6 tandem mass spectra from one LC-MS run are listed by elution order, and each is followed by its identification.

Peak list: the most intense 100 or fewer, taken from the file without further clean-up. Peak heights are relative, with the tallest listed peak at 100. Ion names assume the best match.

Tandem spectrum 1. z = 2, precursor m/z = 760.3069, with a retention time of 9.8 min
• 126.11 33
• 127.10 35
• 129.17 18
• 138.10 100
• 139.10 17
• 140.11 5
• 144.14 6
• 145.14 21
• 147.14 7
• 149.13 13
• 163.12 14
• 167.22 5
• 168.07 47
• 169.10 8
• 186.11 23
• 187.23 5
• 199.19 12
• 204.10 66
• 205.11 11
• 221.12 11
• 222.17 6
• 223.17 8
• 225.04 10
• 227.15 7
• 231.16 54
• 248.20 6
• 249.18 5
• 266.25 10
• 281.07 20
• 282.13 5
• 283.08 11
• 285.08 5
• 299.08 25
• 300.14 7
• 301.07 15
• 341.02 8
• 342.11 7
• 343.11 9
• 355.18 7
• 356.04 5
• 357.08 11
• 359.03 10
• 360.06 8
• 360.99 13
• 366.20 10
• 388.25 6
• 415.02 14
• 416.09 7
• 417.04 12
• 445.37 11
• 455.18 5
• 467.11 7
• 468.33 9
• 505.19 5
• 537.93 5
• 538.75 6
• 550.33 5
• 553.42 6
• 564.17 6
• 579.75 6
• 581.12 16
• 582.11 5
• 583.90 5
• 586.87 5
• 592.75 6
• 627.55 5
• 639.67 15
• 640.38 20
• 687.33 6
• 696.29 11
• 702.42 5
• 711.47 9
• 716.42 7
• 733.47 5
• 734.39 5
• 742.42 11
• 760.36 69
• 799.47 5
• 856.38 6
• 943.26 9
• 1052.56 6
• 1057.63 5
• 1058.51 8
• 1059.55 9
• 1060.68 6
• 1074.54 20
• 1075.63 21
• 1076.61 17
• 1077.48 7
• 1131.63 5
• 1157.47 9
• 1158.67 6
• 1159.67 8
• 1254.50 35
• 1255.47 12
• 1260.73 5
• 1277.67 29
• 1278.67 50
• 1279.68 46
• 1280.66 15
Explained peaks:
mz,ion
129.17,y1-H2O
147.14,y1
248.20,b2-H2O
266.25,b2
467.11,y3
564.17,y4-NH3
581.12,y4
582.11,y4 M+1
696.29,y5
856.38,y6
943.26,y7
1157.47,y9
1254.50,y10
1255.47,y10 M+1
Best hit: KHPDVSC(cam)DNC(cam)C(cam)K - probable, 90%
Precursor error: -1.4 ppm; Share of listed intensity explained: 11%; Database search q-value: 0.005

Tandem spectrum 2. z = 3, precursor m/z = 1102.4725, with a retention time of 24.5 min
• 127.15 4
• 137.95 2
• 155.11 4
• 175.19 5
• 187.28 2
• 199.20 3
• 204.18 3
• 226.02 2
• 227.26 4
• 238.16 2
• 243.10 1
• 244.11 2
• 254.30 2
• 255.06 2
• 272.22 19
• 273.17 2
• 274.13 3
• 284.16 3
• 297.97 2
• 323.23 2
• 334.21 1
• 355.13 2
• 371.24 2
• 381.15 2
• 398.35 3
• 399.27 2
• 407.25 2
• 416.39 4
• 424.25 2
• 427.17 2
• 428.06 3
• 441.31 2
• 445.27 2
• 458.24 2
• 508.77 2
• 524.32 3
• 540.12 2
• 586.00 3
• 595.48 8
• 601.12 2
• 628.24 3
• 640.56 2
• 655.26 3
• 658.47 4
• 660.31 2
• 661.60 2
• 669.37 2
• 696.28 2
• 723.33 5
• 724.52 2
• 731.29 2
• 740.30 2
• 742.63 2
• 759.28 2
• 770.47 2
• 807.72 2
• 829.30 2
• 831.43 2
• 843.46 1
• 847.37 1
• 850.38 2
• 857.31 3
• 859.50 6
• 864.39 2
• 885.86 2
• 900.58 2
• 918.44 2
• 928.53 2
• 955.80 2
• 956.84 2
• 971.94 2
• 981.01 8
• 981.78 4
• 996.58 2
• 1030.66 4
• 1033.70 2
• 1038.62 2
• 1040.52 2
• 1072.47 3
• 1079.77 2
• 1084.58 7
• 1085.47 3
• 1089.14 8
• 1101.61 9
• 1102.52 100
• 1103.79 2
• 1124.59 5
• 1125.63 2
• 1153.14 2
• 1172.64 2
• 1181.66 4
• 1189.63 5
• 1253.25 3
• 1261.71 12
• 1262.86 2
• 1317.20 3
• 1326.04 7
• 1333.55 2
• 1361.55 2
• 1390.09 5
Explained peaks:
mz,ion
127.15,a2
155.11,b2
175.19,y1
272.22,y2
284.16,b3
458.24,y4
524.32,y10²⁺
595.48,y12²⁺
655.26,b8
723.33,y7
724.52,y7 M+1
859.50,y18²⁺
981.01,y21²⁺
1089.14,y23²⁺
1124.59,y24²⁺
1153.14,y25²⁺
1181.66,y26²⁺
1189.63,y12
1261.71,y27²⁺
1326.04,y28²⁺
1390.09,y30²⁺
Best hit: GPEGGEGAEC(cam)GGASEGGEGQNGGDAAPARPPAGEPR - secure, 99%
Precursor error: -2.4 ppm; Share of listed intensity explained: 30%; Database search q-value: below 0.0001

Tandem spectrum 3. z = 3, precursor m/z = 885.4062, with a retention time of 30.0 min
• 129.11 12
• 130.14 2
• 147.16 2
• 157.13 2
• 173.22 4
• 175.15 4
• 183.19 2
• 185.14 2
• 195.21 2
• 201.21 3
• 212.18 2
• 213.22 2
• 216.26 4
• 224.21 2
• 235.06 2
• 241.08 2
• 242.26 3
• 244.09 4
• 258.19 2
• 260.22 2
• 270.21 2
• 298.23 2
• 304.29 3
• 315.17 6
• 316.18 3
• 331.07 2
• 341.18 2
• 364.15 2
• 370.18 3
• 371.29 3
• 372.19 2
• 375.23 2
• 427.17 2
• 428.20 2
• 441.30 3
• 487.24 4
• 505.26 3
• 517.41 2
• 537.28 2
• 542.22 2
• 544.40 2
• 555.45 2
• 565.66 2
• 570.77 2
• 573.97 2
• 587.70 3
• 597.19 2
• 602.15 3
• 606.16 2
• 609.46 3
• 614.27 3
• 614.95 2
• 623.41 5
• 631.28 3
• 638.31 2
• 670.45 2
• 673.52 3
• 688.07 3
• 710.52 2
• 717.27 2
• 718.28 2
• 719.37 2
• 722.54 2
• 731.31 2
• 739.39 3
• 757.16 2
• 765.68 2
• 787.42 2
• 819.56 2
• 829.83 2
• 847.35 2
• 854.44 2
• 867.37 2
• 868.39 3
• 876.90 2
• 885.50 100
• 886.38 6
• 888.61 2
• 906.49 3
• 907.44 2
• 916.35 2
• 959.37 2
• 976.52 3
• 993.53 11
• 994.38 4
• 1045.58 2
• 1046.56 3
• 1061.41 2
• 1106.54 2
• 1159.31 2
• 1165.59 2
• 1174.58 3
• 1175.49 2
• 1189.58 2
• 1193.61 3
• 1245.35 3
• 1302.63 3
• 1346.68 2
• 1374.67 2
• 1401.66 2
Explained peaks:
mz,ion
129.11,y1-H2O
147.16,y1
216.26,b2
242.26,y2-H2O
260.22,y2
441.30,b4-H2O
517.41,y4
623.41,b11²⁺
631.28,y5
688.07,b12²⁺
718.28,y6
731.31,b13²⁺
787.42,b7
819.56,y7
906.49,y8
916.35,b8
976.52,y9-NH3
993.53,y9
994.38,y9 M+1
1045.58,b9
1106.54,y10
1174.58,b10
1175.49,b10 M+1
1193.61,y11
1374.67,b12
Best hit: SKNEDRGEEEAESSISSTSNEQLK - secure, 99%
Precursor error: +0.6 ppm; Share of listed intensity explained: 23%; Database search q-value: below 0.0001

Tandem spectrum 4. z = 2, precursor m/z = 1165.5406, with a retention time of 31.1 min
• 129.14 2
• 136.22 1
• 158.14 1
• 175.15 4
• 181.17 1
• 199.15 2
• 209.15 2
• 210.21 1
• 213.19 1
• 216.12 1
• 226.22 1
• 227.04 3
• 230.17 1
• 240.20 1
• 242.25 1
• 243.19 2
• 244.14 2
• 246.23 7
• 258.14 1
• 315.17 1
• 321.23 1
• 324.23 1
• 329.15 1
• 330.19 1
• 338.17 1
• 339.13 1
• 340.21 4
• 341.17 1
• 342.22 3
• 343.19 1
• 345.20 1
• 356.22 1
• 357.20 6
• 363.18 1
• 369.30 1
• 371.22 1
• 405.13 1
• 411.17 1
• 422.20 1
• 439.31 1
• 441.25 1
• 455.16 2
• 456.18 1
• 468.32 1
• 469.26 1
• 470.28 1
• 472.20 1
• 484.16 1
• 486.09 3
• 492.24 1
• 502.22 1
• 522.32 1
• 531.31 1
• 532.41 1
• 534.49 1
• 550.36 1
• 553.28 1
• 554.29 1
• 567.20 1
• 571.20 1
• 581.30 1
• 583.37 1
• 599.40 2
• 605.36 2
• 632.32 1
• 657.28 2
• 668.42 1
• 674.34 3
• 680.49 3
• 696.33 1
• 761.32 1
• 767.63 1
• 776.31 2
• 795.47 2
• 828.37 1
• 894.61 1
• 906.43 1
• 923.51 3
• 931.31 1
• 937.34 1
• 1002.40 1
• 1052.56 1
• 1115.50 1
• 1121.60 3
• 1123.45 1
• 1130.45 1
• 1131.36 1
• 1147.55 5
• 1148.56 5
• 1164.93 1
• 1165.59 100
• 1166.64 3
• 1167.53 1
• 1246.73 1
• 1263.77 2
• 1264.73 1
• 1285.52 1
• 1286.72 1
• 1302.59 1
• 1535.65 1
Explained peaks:
mz,ion
129.14,y1-H2O
216.12,y2-H2O
242.25,b2
329.15,a3
339.13,b3-H2O
340.21,b3-NH3
357.20,b3
405.13,y4
583.37,b5
605.36,y6
668.42,a6
696.33,b6
795.47,b7
937.34,y9
1052.56,y10
1535.65,y14
Best hit: KLDPEIVPEEKDC(cam)GDAEGNSK - probable, 90%
Precursor error: -3.3 ppm; Share of listed intensity explained: 11%; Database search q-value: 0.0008

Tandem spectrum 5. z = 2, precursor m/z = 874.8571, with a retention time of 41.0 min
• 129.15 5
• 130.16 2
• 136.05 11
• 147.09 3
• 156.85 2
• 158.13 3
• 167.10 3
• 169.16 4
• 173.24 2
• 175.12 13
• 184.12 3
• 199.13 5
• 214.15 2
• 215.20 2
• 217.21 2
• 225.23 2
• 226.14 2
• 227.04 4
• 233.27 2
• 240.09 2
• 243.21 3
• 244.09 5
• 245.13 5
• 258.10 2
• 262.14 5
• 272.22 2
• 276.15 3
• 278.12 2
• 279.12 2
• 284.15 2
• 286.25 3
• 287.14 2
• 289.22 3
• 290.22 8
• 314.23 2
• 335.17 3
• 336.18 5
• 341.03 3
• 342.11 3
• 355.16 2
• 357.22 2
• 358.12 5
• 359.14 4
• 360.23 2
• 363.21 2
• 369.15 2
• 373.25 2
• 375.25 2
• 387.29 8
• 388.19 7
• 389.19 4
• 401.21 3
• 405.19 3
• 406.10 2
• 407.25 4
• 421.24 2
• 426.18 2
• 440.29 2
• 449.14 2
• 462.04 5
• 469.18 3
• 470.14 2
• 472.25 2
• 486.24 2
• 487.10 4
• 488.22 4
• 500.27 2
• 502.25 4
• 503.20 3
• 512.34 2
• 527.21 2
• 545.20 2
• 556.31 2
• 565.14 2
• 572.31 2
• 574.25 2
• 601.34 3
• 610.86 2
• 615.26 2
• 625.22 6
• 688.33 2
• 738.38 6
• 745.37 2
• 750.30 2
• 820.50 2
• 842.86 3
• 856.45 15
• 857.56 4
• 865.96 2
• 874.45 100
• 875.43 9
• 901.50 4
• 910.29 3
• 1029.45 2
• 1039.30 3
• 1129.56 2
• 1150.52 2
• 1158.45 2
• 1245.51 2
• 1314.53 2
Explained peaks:
mz,ion
136.05,imm Y
158.13,y1-NH3
175.12,y1
243.21,b2-NH3
290.22,y2
357.22,b3-H2O
358.12,b3-NH3
375.25,b3
405.19,y3
462.04,y4
486.24,b4-H2O
487.10,b4-NH3
574.25,b5-NH3
625.22,y5
738.38,y6
745.37,y12²⁺
865.96,precursor-H2O²⁺
901.50,y7
1029.45,y8
1158.45,y9
1245.51,y10
Best hit: QMDESEQYLYGDDR - secure, 99%
Precursor error: +0.1 ppm; Share of listed intensity explained: 21%; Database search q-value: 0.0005

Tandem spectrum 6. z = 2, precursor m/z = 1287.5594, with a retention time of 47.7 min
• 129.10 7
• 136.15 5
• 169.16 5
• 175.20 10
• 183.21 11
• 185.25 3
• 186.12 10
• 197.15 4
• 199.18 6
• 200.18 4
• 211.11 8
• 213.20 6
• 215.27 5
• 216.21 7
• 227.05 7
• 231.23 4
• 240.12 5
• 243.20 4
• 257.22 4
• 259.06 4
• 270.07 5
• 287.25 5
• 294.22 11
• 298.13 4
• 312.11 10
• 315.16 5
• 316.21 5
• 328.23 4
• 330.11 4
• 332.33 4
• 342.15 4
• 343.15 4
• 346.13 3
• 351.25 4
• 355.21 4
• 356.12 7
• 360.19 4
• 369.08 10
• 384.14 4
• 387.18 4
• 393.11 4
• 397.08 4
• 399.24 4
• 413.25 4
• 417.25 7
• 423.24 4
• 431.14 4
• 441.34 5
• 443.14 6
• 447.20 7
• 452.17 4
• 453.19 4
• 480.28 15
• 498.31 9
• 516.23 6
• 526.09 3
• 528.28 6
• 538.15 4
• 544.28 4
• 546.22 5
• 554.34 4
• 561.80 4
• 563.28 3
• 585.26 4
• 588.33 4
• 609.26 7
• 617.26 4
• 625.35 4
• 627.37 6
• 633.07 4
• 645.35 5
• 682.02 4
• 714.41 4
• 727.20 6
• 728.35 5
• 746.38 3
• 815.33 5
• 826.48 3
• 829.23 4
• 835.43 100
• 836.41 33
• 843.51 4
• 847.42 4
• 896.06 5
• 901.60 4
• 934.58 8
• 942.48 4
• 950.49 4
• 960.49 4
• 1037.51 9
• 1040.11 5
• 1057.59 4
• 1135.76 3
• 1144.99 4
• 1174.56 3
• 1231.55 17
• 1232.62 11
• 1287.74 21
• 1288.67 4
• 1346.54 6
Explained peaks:
mz,ion
169.16,b2-NH3
175.20,y1
186.12,b2
270.07,b3-NH3
287.25,b3
384.14,b4
480.28,y4 or b5-NH3
609.26,y5
835.43,y7
836.41,y7 M+1
950.49,y8
1037.51,y9
1174.56,y10
1231.55,y11
1232.62,y11 M+1
1346.54,y12
Best hit: GQTPLTEGSEDLDGHSDPEESFAR - secure, 99%
Precursor error: -4.3 ppm; Share of listed intensity explained: 37%; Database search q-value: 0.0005

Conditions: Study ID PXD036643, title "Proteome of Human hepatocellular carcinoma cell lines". Species of origin: Homo sapiens. Proteomic profiling of nine commonly used hepatocellular carcinoma cell lines, with each cell line's digest fractionated by high-pH reversed-phase chromatography into six fractions and analysed by data-dependent LC-MS/MS. The aim is a proteome overview of the cell lines and a spectral library for DIA quantification. The runs here are the six fractions of one replicate of the HCCLM3 cell line. Cells lysed in T-PER with sonication, FASP trypsin digestion, high-pH reversed-phase tip fractionation into six fractions; nanoLC C18 80-min gradient on Orbitrap Fusion Lumos, DDA with HCD and ion-trap MS2. The sample: run type: fraction series; strain: HCCLM3; material: cultured cells; health: hepatocellular carcinoma; medium: DMEM with 10% fetal bovine serum; extract: whole-cell lysate tryptic peptides, high-pH reversed-phase fractionated; fraction: 1. The sample was digested using trypsin. How were the ions fragmented? By HCD. Expect fragment mass errors of up to 0.5 m/z.